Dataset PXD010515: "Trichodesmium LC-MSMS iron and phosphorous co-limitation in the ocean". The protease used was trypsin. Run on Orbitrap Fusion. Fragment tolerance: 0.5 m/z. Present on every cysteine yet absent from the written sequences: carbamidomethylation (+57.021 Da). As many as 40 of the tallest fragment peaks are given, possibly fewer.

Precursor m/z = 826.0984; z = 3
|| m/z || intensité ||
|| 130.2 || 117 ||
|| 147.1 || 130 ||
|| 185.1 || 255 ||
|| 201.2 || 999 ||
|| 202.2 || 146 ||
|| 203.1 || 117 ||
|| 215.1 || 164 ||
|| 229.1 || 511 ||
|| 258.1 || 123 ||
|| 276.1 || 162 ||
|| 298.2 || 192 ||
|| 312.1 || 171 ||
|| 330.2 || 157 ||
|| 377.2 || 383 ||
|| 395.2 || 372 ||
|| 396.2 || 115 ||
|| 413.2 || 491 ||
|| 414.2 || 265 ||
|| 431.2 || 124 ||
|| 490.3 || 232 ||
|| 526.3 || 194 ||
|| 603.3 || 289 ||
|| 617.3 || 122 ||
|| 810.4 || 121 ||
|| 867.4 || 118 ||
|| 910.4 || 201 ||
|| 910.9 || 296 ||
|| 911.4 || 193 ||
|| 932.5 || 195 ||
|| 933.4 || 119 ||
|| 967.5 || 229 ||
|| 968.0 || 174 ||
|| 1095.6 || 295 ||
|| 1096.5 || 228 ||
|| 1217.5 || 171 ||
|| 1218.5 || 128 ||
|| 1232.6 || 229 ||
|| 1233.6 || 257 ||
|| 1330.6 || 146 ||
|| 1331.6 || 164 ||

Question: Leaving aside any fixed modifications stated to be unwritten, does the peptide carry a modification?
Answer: No reportable modification.

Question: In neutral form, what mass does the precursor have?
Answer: The value is 2475.273 Da, the product of (m/z − 1.00728) and 3.

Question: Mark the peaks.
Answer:
  147.1 y1
  276.1 y2
  377.2 y3
  490.3 y4
  603.3 y5
  932.5 y8
  1095.6 y9
  1232.6 y10
  617.3 y10++
  810.4 y14++
  867.4 y15++
  910.9 y16++
  967.5 y17++
  229.1 b2
  330.2 b3
  431.2 b4
  258.1 y2-H2O
  312.1 b3-H2O
  413.2 b4-H2O
  526.3 b5-H2O
  201.2 a2
  933.4 y8 isotope
  1096.5 y9 isotope

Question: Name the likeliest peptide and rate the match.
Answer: DITTLLSNTDGLHYTIDILTEK, 0.99

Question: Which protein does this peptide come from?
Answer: Adenine phosphoribosyltransferase (apt, Q119D0), residues 22 to 43.

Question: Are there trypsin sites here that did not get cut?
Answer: Missed sites: 0.

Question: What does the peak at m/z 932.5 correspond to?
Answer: The peak at m/z 932.5 is the ion y8, which here means the last 8 residues (TIDILTEK), charge 1+.